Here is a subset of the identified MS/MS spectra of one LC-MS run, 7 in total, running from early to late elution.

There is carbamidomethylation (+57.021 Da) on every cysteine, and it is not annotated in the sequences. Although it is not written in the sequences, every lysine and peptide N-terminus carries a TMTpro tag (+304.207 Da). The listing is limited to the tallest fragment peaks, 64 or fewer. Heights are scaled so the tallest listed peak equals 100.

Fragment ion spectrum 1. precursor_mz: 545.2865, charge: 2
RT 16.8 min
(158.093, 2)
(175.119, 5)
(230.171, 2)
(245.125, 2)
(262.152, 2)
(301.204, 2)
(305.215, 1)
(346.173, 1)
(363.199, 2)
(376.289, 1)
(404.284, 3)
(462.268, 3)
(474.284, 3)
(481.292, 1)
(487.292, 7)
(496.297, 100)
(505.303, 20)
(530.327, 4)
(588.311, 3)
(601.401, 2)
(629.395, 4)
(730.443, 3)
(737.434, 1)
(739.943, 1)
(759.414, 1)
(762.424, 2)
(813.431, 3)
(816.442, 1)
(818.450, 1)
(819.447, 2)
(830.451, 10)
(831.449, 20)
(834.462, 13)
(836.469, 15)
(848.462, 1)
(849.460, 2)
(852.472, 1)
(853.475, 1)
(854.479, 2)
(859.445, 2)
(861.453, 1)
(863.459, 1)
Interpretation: VGS[Phospho]VTSR
Match probability: 0.90
Peak identities: 158.093 y1-NH3, 175.119 y1, 245.125 y2-NH3, 262.152 y2, 305.215 tag ion, 346.173 y3-NH3, 363.199 y3, 376.289 a1, 404.284 b1, 462.268 y4, 496.297 p-H3PO4++, 530.327 b3-H3PO4, 588.311 y6-H3PO4, 629.395 b4-H3PO4, 730.443 b5-H3PO4

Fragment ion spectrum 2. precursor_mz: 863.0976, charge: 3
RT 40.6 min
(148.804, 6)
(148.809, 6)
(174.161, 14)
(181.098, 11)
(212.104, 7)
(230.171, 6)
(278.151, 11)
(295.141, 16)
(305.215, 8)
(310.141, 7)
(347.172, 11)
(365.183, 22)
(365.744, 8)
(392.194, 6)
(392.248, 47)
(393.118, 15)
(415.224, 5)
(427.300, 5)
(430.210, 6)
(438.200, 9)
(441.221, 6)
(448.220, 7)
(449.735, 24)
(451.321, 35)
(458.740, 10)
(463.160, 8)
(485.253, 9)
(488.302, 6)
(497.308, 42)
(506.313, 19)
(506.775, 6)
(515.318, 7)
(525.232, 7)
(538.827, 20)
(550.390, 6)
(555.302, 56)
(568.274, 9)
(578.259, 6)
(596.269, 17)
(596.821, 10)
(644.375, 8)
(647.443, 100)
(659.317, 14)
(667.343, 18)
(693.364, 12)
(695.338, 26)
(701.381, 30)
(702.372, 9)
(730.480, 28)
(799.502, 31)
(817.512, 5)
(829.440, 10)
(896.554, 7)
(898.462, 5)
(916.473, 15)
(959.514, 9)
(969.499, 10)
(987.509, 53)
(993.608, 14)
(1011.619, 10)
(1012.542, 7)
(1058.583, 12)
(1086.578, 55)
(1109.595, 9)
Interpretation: SPPDQSAVPNT[Phospho]PPST[Phospho]PVK
Match probability: 0.98
Peak identities: 212.104 int. PN, 305.215 tag ion, 310.141 int. PPD, 365.744 y4-H3PO4++, 392.248 b1, 393.118 int. PNT[Phospho], 438.200 int. PPDQ, 449.735 y5-NH3++, 451.321 y1, 463.160 int. T[Phospho]PPS, 506.313 y7-H3PO4++, 506.775 y6++, 525.232 int. PPDQS, 550.390 y2, 555.302 y7++, 596.269 int. PPDQSA, 596.821 y8-H3PO4++, 647.443 y3, 701.381 b4, 702.372 y10-H3PO4++, 730.480 y4-H3PO4, 817.512 y5-H3PO4, 829.440 b5, 898.462 b6-H2O, 916.473 b6, 959.514 a7, 969.499 b7-H2O, 987.509 b7, 1011.619 y7-H3PO4, 1012.542 y6, 1058.583 a8, 1086.578 b8, 1109.595 y7

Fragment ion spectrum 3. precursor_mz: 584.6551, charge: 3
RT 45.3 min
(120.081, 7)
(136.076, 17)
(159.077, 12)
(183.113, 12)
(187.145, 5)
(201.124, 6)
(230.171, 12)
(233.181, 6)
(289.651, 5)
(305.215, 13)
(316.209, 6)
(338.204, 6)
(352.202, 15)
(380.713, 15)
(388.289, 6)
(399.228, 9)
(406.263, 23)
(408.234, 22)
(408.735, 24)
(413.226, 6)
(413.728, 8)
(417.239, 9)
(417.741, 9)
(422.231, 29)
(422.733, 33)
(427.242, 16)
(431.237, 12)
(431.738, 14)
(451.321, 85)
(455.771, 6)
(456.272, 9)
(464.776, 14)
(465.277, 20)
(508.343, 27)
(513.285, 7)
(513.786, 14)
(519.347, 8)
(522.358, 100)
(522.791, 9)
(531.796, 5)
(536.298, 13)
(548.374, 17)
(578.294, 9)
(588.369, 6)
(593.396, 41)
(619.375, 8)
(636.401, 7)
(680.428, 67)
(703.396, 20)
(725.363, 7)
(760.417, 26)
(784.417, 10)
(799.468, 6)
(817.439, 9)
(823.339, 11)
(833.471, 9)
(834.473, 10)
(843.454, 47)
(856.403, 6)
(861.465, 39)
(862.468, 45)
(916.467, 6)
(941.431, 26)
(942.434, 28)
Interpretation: TIS[Phospho]DGTISAAK
Match probability: 0.99
Peak identities: 305.215 tag ion, 406.263 b1, 451.321 y1, 519.347 b2, 522.358 y2, 588.369 b3-H3PO4, 593.396 y3, 680.428 y4, 703.396 b4-H3PO4, 760.417 b5-H3PO4, 861.465 b6-H3PO4, 941.431 b6-H2O, 942.434 b6-H2O iso1

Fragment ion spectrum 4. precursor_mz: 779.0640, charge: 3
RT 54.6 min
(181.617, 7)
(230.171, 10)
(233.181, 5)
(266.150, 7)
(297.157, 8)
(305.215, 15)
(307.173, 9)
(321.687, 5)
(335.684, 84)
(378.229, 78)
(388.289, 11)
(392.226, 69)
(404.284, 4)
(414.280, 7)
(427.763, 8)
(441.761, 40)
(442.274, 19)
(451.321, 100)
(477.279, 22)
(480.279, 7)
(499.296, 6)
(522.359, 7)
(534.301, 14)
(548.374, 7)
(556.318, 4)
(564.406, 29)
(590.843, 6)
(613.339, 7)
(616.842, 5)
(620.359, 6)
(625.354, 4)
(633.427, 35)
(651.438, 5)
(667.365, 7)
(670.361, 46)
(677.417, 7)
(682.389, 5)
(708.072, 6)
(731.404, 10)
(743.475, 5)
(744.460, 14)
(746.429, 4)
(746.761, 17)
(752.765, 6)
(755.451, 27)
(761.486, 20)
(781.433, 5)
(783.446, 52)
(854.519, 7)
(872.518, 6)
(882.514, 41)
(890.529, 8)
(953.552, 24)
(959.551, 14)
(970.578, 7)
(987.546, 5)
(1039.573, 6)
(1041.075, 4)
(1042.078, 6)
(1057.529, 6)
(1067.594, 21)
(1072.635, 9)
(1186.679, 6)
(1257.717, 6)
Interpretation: HGGGGIVANLS[Phospho]EQS[Phospho]LK
Match probability: 0.99
Peak identities: 305.215 tag ion, 307.173 b4++, 335.684 b5++, 392.226 b6++, 414.280 a1, 441.761 b7++, 442.274 b1, 451.321 y1, 477.279 b8++, 499.296 b2, 534.301 b9++, 556.318 b3, 564.406 y2, 590.843 b10++, 613.339 b4, 625.354 b11-H3PO4++, 633.427 y3-H3PO4, 670.361 b5, 731.404 y3, 755.451 a6, 761.486 y4-H3PO4, 783.446 b6, 854.519 a7, 882.514 b7, 890.529 y5-H3PO4, 953.552 b8, 1057.529 y6-H3PO4, 1067.594 b9

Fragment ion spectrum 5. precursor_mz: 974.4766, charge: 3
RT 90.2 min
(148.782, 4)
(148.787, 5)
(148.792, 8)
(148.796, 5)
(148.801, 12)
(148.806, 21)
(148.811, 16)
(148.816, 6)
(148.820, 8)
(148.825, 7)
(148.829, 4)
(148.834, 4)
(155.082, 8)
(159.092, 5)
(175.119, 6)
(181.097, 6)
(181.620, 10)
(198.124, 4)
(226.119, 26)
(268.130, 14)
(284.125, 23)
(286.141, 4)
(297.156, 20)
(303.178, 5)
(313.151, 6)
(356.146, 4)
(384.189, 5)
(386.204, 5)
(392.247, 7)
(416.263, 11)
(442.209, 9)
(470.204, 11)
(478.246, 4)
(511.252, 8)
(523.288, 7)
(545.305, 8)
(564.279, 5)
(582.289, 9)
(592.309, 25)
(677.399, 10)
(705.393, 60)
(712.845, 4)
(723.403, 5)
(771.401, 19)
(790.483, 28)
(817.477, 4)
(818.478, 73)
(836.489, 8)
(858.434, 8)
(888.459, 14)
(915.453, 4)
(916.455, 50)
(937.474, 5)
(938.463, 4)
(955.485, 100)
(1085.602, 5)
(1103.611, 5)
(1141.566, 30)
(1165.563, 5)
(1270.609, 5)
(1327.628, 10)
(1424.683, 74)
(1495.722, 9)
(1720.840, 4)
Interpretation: SMS[Phospho]LIPTSPQAPGEWPSPEELGAR
Match probability: 0.95
Peak identities: 155.082 int. PG, 159.092 immonium W, 175.119 y1, 198.124 int. PQ-CO, 226.119 int. PQ, 268.130 int. PTS-H2O, 284.125 int. PGE, 286.141 int. PTS, 297.156 int. PQA, 303.178 y3, 313.151 int. SPQ, 356.146 int. PEE, 384.189 int. SPQA, 386.204 y7++, 392.247 b1, 416.263 y4, 470.204 int. PGEW, 478.246 y9++, 511.252 int. PTSPQ, 523.288 b2, 545.305 y5, 582.289 int. PTSPQA, 592.309 b3-H3PO4, 705.393 b4-H3PO4, 712.845 y13++, 771.401 y7, 818.478 b5-H3PO4, 858.434 y8, 888.459 a5, 916.455 b5, 937.474 y9-H2O, 938.463 y9-NH3, 955.485 y9, 1103.611 b8-H3PO4, 1141.566 y10, 1270.609 y11, 1327.628 y12, 1424.683 y13, 1495.722 y14, 1720.840 y16

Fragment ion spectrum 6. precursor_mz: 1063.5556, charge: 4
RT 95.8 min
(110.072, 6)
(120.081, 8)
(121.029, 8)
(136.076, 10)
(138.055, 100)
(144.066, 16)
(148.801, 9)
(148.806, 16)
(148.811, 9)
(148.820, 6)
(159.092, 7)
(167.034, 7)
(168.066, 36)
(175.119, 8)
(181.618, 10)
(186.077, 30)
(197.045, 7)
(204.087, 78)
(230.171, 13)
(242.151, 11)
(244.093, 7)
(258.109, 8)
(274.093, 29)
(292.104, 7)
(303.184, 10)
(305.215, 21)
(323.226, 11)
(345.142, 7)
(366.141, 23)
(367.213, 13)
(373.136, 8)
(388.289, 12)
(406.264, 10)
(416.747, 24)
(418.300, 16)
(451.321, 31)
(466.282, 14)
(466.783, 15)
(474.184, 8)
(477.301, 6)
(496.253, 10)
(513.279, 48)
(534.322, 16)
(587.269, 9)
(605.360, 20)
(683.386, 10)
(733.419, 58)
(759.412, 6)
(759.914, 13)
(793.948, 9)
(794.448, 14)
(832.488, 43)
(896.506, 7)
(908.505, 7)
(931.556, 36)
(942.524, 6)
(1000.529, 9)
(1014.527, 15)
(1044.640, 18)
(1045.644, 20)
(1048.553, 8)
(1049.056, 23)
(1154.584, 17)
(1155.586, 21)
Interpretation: TAGAQVVLTDQELQLWPS[Phospho]DLDKPSASEGLPPGSR
Match probability: 0.90
Peak identities: 159.092 immonium W, 175.119 y1, 305.215 tag ion, 345.142 int. TDQ, 373.136 int. DQE, 406.264 b1, 474.184 int. TDQE, 477.301 b2, 496.253 y5-NH3, 513.279 y5, 534.322 b3, 605.360 b4, 683.386 y7, 733.419 b5, 793.948 y13++, 794.448 y13++ iso1, 832.488 b6, 931.556 b7, 1044.640 b8, 1045.644 b8 iso1, 1048.553 y18-H3PO4++, 1154.584 y12, 1155.586 y12 iso1

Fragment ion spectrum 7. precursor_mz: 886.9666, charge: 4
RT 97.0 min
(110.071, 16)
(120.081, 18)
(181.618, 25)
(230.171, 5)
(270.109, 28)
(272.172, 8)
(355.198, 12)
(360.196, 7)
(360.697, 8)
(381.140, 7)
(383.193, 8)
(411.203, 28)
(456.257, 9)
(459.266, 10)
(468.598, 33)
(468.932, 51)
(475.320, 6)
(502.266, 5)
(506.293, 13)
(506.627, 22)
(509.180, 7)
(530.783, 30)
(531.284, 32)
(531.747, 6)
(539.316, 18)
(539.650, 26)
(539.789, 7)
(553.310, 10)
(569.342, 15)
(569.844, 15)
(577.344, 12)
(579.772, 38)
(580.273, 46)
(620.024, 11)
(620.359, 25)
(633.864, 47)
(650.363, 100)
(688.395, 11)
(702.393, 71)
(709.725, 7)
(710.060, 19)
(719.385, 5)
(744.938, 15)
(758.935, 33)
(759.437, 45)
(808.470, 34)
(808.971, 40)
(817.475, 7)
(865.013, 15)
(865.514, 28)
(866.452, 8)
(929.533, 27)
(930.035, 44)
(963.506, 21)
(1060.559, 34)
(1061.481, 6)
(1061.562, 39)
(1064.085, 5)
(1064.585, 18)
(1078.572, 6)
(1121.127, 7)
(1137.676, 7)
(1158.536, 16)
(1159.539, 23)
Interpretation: GIKDDEHIVLEPGDLFPPFS[Phospho]PPPSPR
Match probability: 0.99
Peak identities: 110.071 immonium H, 120.081 immonium F, 270.109 int. PGD, 272.172 y2, 360.196 y7-H3PO4++, 383.193 int. PGDL, 456.257 y4, 468.598 b7+++, 468.932 b7+++ iso1, 475.320 b2, 506.293 b8+++, 506.627 b8+++ iso1, 509.180 int. PPFS[Phospho], 530.783 y10-H3PO4++, 531.284 y10-H3PO4++ iso1, 539.316 b9+++, 539.650 b9+++ iso1, 553.310 y5, 569.342 b5++, 569.844 b5++ iso1, 579.772 y10++, 580.273 y10++ iso1, 620.024 b11+++, 633.864 b6++, 650.363 y6, 702.393 b7++, 709.725 b14+++, 719.385 y7-H3PO4, 758.935 b8++, 759.437 b8++ iso1, 808.470 b9++, 808.971 b9++ iso1, 865.013 b10++, 865.514 b10++ iso1, 866.452 y8-H3PO4, 929.533 b11++, 930.035 b11++ iso1, 963.506 y9-H3PO4, 1060.559 y10-H3PO4, 1061.481 y9, 1061.562 y10-H3PO4 iso1, 1064.085 b14++, 1137.676 b5, 1158.536 y10, 1159.539 y10 iso1

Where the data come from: Taxon: Mus musculus. The study tests whether chronic continuous hypoxia (11% oxygen) prevents neurodegeneration in a mouse Parkinson's disease model made by intrastriatal injection of alpha-synuclein preformed fibrils, with alpha-synuclein monomer as the control. Substantia nigra proteomes and phosphoproteomes from four groups (monomer or fibril injection, each under normoxia or hypoxia) were quantified by TMTpro multiplexing. Experimental condition: strain: C57BL/6J; material: substantia nigra; extract: phosphopeptide enrichment (Fe-NTA); method: TMTpro multiplex, Orbitrap LC-MS/MS; mixed conditions: alpha-synuclein monomer or preformed fibril injection, normoxia (21% oxygen) or hypoxia (11% oxygen). The proteins underwent trypsin digestion. Acquired with HCD fragmentation.